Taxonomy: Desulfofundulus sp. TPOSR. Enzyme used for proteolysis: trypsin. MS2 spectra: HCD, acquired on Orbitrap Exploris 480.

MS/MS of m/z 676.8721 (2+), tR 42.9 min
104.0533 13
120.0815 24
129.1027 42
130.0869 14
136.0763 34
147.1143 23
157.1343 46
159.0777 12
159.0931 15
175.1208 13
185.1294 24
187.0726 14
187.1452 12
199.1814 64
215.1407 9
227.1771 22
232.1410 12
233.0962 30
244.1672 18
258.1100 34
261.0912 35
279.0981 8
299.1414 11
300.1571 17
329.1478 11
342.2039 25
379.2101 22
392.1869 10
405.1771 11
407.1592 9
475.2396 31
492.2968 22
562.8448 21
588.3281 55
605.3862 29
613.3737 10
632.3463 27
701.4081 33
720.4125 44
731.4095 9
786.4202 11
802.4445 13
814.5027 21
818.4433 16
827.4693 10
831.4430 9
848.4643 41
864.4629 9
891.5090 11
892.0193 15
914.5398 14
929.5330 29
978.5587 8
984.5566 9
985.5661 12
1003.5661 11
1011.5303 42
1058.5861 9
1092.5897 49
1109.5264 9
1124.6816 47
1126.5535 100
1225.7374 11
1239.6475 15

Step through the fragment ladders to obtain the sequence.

Neutral mass 1351.730 Da (precursor m/z 676.8721, 2+).

Series: y; read from: C-terminus; start: water plus a proton (19.018):
y1 175.1208: +156.1030 = R
y2 232.1410: +57.0202 = G
y3 379.2101: +147.0691 = F
y4 492.2968: +113.0867 = L/I
y5 605.3862: +113.0894 = L/I
y6 720.4125: +115.0263 = D
y7 848.4643: +128.0518 = Q
y8 1011.5303: +163.0660 = Y
y9 1126.5535: +115.0232 = D
y10 1239.6475: +113.0940 = L/I
Going from the last y ion to the whole peptide (MH+): 113.09 = L/I

The b ions, taken from the N-terminus, build up from a proton (1.007):
b2 227.1771: +226.1698 = a gap consistent with L/I + L/I
b3 342.2039: +115.0268 = D

The assignment is LLDYQDIIFGR, and calculation gives its mass as 1351.714 Da. The masses do not tell L from I, so that choice is not read from the ladders.

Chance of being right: 0.90
Identified fragments: 1126.5535 y9; 199.1814 a2; 720.4125 y6; 1011.5303 y8; 848.4643 y7; 136.0763 immonium Y; 605.3862 y5; 342.2039 b3; 120.0815 immonium F; 227.1771 b2; 492.2968 y4; 379.2101 y3; 1239.6475 y10; 175.1208 y1; 232.1410 y2; 392.1869 int(LDY); 831.4430 y7-NH3; 1109.5264 y9-NH3; 407.1592 int(DYQ)